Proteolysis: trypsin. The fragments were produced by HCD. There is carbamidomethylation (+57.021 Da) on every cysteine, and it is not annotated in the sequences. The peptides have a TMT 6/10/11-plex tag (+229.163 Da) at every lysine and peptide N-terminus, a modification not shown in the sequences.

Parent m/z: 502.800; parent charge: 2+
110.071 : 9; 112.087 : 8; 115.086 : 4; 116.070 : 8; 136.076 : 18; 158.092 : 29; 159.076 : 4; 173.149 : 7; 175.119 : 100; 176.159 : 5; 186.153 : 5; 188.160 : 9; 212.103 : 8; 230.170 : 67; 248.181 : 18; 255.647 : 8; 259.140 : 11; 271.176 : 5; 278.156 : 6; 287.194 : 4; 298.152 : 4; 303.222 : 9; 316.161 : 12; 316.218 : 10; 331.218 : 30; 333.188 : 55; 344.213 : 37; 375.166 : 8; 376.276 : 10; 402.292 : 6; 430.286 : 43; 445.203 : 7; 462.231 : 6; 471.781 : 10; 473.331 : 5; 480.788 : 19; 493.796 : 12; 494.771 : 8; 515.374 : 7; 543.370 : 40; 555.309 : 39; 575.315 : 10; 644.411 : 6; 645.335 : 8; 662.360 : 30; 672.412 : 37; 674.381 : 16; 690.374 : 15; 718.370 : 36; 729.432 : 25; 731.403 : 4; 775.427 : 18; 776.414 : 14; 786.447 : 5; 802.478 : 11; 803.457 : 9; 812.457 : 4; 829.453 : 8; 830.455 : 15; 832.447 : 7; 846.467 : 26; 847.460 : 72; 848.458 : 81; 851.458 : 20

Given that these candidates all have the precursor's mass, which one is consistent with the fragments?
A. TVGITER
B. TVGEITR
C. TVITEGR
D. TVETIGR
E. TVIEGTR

Answer E: TVIEGTR.

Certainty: secure
Marked peaks: 112.087 is Imm-R-NH3; 158.092 is y1-NH3; 175.119 is y1; 230.170 is tag ion; 259.140 is y2-NH3; 303.222 is a1; 316.161 is y3-NH3; 331.218 is b1; 333.188 is y3; 402.292 is a2; 430.286 is b2; 445.203 is y4-NH3; 462.231 is y4; 493.796 is prec-H2O²⁺; 515.374 is a3; 543.370 is b3; 575.315 is y5; 672.412 is b4; 674.381 is y6; 729.432 is b5